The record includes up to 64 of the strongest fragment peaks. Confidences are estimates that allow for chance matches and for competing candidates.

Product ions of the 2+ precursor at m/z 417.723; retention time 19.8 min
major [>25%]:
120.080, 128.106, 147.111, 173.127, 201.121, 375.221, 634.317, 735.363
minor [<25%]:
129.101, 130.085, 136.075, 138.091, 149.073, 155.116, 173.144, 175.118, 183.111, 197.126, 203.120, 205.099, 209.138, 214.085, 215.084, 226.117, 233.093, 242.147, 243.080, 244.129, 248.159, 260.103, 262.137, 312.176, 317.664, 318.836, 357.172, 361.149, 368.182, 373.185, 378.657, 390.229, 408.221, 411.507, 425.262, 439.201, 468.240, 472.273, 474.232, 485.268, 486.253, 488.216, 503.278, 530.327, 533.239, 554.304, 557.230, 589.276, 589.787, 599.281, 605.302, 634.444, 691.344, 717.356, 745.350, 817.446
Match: VTMQLDK (confidence 99%)
Molecular formula: C35H63N9O12S
Backbone bonds with an ion: 6 of 6
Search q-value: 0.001
Species: Homo sapiens
Observed mass: 833.431 Da
Peak assignments: 735.363 [y6] | 634.317 [y5] | 173.127 [a2] | 375.221 [y3] | 147.111 [y1] | 201.121 [b2] | 503.278 [y4] | 129.101 [y1-H2O] | 260.103 [internal MQ] | 262.137 [y2] | 361.149 [internal TMQ] | 130.085 [y1-NH3] | 486.253 [y4-NH3] | 717.356 [y6-H2O] | 183.111 [b2-H2O] | 233.093 [internal TM] | 357.172 [internal QLD] | 485.268 [y4-H2O] | 205.099 [internal TM-CO] | 368.182 [y6^2] | 242.147 [internal QL] | 474.232 [internal TMQL] | 244.129 [y2-H2O] | 373.185 [internal MQL] | 488.216 [internal MQLD] | 215.084 [internal TM-H2O] | 317.664 [y5^2]

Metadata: The digest was prepared with trypsin. Measured on Orbitrap Exploris 480 (HCD).